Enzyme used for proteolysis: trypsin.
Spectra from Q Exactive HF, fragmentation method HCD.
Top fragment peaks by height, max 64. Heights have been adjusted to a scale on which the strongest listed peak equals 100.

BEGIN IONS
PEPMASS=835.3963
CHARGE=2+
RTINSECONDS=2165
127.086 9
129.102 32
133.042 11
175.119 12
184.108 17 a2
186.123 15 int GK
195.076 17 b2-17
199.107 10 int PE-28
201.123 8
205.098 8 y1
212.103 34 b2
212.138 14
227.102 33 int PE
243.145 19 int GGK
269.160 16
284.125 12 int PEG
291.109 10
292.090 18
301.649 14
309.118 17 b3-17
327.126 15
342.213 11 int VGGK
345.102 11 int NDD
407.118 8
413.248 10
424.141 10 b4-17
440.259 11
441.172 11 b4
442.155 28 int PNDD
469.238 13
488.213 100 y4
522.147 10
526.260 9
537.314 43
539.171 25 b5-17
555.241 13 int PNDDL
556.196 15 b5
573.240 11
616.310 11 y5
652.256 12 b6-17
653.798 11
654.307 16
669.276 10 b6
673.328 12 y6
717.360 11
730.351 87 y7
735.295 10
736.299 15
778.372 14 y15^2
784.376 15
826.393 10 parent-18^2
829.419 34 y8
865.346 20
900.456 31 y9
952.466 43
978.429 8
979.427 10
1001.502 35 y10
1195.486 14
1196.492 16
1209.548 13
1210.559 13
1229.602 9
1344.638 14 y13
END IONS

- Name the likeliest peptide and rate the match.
  NPNDDLTAVGGKPEGW
Confidence: 99%

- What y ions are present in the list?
  y1, y4, y5, y6, y7, y8, y9, y10, y13 and y15.